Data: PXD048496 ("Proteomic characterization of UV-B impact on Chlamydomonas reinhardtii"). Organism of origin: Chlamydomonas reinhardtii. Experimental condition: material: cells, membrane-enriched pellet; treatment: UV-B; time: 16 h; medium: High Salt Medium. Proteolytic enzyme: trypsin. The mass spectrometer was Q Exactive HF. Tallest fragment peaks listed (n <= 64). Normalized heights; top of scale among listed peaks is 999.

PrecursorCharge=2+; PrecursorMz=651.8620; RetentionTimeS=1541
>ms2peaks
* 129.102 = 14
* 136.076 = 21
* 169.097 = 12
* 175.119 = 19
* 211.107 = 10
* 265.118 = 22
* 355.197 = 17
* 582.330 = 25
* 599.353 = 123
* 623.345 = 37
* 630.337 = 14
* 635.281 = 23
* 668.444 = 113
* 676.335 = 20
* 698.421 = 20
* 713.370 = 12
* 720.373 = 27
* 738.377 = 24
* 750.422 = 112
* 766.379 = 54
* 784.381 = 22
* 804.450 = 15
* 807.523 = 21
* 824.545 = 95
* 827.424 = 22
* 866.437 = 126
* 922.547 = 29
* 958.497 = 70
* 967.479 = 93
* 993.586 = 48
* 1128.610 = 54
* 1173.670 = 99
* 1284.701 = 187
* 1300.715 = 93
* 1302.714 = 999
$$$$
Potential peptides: {"EYADRPLLLGR": "99%"}
Mods: none; Formula: C58H95N17O17; Error: +0.2 ppm; Protein: peptidylprolyl isomerase (CHLRE_03g189800v5, A8IRU6); Species: Chlamydomonas reinhardtii; Precursor neutral mass: 1301.709 Da; Residues the ladder does not order: Y2-D4, P6-L8, L9-G10
Marked peaks: y1 (175.119); y6 (668.444); y7 (824.545); y10 (1173.670); b5 (635.281); b8 (958.497); b10 (1128.610); y7-17 (807.523); y8-17 (922.547); y9-17 (993.586); a2 (265.118); precursor (1302.714); Imm-Y (136.076)